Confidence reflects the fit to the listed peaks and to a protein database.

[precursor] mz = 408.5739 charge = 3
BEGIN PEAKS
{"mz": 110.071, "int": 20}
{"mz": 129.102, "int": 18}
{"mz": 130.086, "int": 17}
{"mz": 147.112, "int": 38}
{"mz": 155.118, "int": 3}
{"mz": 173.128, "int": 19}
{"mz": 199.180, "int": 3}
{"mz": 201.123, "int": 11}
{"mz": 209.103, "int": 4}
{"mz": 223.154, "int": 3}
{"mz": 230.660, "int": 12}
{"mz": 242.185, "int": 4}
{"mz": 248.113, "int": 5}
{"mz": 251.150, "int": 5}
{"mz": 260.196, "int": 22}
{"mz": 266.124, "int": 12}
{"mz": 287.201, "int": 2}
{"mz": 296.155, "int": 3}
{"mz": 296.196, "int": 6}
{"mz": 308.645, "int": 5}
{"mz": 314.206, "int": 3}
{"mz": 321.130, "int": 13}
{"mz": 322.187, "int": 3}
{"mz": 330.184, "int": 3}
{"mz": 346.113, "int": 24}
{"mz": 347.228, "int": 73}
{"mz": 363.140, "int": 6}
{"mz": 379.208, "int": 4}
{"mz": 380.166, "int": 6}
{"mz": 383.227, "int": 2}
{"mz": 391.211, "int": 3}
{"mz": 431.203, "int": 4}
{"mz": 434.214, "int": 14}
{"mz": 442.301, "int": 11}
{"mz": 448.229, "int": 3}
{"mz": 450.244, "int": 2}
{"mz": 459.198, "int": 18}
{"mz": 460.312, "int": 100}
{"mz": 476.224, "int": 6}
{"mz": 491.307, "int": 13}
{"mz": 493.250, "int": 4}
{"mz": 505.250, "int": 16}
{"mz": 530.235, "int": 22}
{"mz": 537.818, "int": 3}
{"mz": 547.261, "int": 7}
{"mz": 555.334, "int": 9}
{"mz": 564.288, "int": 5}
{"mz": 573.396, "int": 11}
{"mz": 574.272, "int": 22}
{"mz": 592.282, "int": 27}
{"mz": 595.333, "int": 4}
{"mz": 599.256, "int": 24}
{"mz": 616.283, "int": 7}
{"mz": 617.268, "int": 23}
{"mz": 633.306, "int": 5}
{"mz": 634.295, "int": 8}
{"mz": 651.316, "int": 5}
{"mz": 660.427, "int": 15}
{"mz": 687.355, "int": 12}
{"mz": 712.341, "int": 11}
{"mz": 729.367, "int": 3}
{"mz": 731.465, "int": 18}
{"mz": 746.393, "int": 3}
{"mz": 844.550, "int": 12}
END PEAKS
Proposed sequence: NGAHLASILSLK
Chance of being right: 99%
Also possible: none found
Modified residues: none
Molecular formula: C54H94N16O16
Precursor mass error: -2.9 ppm
Intensity explained: 65%
Taxon: Homo sapiens
Precursor neutral mass: 1222.700 Da
Assigned peaks: 110.07 = imm H, 129.10 = y1-H2O, 130.09 = y1-NH3, 147.11 = y1, 173.13 = SI-CO internal, 201.12 = SI internal, 209.10 = AH internal, 223.15 = HL-CO internal, 230.66 = y4++, 242.19 = y2-H2O, 251.15 = HL internal, 260.20 = y2, 266.12 = GAH internal, 287.20 = y5++, 296.20 = SIL-H2O internal, 314.21 = SIL internal, 322.19 = AHL internal, 347.23 = y3, 363.14 = b4-NH3, 379.21 = GAHL internal, 380.17 = b4, 442.30 = y4-H2O, 460.31 = y4, 476.22 = b5-NH3, 491.31 = y9++, 493.25 = b5, 547.26 = b6-NH3, 555.33 = y11++, 564.29 = b6, 573.40 = y5, 633.31 = b7-H2O, 634.30 = b7-NH3, 651.32 = b7, 660.43 = y6, 731.47 = y7, 746.39 = b8-H2O, 844.55 = y8

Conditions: Sample source (organism): Homo sapiens. Dissociation method: HCD.